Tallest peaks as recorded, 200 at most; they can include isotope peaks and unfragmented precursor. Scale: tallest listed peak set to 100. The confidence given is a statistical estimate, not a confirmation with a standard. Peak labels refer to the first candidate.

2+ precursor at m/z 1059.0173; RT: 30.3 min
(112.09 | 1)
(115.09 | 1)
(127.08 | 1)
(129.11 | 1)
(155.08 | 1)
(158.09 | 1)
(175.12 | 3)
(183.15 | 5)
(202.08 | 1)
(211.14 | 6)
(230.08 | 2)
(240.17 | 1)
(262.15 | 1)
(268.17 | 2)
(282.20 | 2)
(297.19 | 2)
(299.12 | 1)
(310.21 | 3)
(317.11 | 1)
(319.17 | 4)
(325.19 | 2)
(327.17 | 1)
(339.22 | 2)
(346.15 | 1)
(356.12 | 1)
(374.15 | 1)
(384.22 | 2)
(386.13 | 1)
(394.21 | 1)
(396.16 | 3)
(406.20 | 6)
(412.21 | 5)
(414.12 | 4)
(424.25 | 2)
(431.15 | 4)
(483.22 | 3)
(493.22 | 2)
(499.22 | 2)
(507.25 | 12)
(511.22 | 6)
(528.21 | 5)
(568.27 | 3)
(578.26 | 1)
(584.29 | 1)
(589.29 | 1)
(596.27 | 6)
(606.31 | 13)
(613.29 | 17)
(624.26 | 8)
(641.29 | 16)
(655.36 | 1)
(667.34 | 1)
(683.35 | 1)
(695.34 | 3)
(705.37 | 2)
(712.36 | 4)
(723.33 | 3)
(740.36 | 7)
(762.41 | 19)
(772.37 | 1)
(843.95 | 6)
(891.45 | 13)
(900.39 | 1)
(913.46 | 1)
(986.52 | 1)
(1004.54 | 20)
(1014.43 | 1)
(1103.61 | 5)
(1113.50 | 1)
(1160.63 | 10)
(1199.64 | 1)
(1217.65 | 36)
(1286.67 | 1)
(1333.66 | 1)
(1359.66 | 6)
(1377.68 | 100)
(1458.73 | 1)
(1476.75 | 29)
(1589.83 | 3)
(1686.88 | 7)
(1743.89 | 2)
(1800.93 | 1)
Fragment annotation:
* 175.12 = y1 +R
* 262.15 = y2 +S
* 319.17 = y3 +G
* 406.20 = y4 +S
* 507.25 = y5 +T
* 762.41 = y8 +GVV
* 891.45 = y9 +E
* 1004.54 = y10 +L
* 1103.61 = y11 +V
* 1160.63 = y12 +G
* 1217.65 = y13 +G
* 1377.68 = y14 +C(cam)
* 1476.75 = y15 +V
* 1589.83 = y16 +L
* 1686.88 = y17 +P
* 843.95 = y17^2+
* 1743.89 = y18 +G
* 1800.93 = y19 +G
* 230.08 = b2 +(cam)-GD
* 317.11 = b3 +S
* 431.15 = b5 +GG
* 528.21 = b6 +P
* 641.29 = b7 +L
* 740.36 = b8 +V
* 900.39 = b9 +C(cam)
* 1014.43 = b11 +GG
* 1113.50 = b12 +V
* 158.09 = y1-17
* 589.29 = y6-17
* 986.52 = y10-18
* 1199.64 = y13-18
* 1359.66 = y14-18
* 1458.73 = y15-18
* 356.12 = b4-18
* 202.08 = a2
* 613.29 = a7
* 712.36 = a8
* 155.08 = int(GP)
* 183.15 = int(PL-28)
* 211.14 = int(PL)
* 268.17 = int(GPL)
* 325.19 = int(GGPL)
* 584.29 = int(PLVC(cam)GG)
* 112.09 = imm R-17
Candidates, best first:
#1 (cam)-GDSGGPLVC(cam)GGVLEGVVTSGSR (0.40)
#2 GD(cam)SGGPLVC(cam)GGVLEGVVTSGSR (0.25)
The doubt is over which residue is modified.
Neutral mass: 2116.020 Da

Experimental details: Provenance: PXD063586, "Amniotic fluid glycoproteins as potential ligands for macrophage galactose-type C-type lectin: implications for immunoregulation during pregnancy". Biological source: Homo sapiens. Conditions of this sample: material: amniotic fluid. The proteins were cleaved with trypsin. What were the spectra measured on? Orbitrap Exploris 480.